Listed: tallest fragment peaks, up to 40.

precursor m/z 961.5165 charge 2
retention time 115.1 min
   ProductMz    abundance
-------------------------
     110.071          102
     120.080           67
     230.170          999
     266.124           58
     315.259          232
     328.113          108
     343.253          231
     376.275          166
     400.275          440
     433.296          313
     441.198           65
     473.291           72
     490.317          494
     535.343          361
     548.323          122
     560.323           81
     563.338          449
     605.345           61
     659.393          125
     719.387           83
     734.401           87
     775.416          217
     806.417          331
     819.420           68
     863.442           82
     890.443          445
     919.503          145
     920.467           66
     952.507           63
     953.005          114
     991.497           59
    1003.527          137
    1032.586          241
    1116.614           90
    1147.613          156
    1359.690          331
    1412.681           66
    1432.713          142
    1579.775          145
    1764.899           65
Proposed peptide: (tmt)-IGYPDDIISNDNK(tmt)
Probability correct: 0.99
Calculated mass: 1921.0199 Da
Precursor error: -0.7 ppm
Intensity explained: 82%
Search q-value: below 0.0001
From protein: Neprilysin (MME, A0ABI7WS94)
Taxon: Felis catus
Neutral mass: 1921.018 Da
Marked peaks:
230.17,tag ion
490.32,y(2)+
563.34,b(3)+
890.44,b(6)+
400.28,b(2)+
535.34,a(3)+
806.42,y(5)+
1359.69,y(10)+
1032.59,y(7)+
315.26,a(1)+
343.25,b(1)+
775.42,b(5)+
376.28,y(1)+
1147.61,y(8)+
919.50,y(6)+
1579.78,y(12)+
1432.71,b(11)+
1003.53,b(7)+
953.01,prec-NH3++
328.11,internal PDD
1116.61,b(8)+
719.39,y(4)+
473.29,y(2)-NH3+
441.20,internal PDDI
952.51,prec-H2O++
605.35,y(3)+

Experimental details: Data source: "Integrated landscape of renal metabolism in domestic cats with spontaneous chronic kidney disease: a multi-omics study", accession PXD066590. The sample originates from Felis catus. Digested with trypsin. Instrument for these spectra: Orbitrap Fusion Lumos.